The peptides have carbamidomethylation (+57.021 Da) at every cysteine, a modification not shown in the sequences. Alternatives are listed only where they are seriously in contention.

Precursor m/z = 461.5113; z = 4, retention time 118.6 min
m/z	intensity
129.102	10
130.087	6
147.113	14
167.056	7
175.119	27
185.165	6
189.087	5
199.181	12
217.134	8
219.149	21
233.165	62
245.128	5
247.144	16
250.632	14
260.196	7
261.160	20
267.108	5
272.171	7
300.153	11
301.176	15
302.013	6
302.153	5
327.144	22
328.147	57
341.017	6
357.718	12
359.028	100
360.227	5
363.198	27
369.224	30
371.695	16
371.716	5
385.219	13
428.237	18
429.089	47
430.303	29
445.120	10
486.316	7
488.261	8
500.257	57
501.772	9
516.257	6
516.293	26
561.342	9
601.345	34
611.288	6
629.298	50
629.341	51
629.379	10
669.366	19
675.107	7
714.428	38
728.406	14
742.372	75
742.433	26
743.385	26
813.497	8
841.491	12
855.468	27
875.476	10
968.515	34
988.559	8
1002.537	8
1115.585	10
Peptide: STRPGVAIADFVIFPPR (0.90)
Formula: C86H135N23O22 | Mass error: +0.5 ppm | Matched intensity: 13% | Backbone bonds with an ion: 9 of 16 | Protein match: Homogentisate 1,2-dioxygenase (hgd, A0A8C4HIJ2) | Stretches of unproven order: S1-T2, R3-A7, I8-D10
Peak assignments: 175.12 y1 | 189.09 b2 | 272.17 y2 | 369.22 y3 | 516.29 y4 | 629.38 y5 | 669.37 b7 | 968.52 b10 | 1115.59 b11

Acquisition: The sample derives from Dicentrarchus labrax. The sample: material: liver; time: 85 days of feeding. For digestion, trypsin was used. Spectra were acquired on Q Exactive.